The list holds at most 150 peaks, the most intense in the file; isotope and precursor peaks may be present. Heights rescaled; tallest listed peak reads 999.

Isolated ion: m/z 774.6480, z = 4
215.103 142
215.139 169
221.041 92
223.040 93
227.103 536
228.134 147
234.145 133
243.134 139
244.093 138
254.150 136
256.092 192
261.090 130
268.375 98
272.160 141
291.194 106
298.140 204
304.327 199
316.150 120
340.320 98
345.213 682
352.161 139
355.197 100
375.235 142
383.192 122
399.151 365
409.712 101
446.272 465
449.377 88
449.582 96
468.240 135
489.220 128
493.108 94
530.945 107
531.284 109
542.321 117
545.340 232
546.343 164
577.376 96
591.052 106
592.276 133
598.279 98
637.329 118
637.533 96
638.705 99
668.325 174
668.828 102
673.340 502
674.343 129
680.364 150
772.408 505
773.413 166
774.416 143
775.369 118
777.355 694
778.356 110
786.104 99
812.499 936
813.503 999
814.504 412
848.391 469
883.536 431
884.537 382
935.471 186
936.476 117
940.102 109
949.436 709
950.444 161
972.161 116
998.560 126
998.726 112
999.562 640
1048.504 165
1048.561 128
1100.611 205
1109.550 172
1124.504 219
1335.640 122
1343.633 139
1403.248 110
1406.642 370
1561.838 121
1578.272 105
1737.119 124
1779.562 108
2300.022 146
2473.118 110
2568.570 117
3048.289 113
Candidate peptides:
1) ALVDHHVYLEGTLLKPNM[Oxidation]VTAGQSC[Carbamidomethyl]PTK | 99%
Modifications: oxidation on M18 and carbamidomethylation on C25; Molecular formula: C135H219N37O42S2; Precursor mass error: +1.6 ppm; Intensity explained: 34%
Fragment annotation: 254.150 -> internal GTL-H2O, 272.160 -> internal GTL, 345.213 -> y3, 352.161 -> y6-NH3²⁺, 468.240 -> b8²⁺, 489.220 -> internal VDHH, 592.276 -> y5, 598.279 -> y11²⁺, 673.340 -> b6, 674.343 -> b6 13C, 772.408 -> b7, 773.413 -> b7 13C, 774.416 -> b7 13C2, 777.355 -> y7, 778.356 -> y7 13C, 848.391 -> y8, 935.471 -> b8, 936.476 -> b8 13C, 949.436 -> y9, 950.444 -> y9 13C, 1048.504 -> y10, 1048.561 -> b9, 1406.642 -> y13, 1561.838 -> b14

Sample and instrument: The peptides result from digestion with trypsin. Instrument: Q Exactive.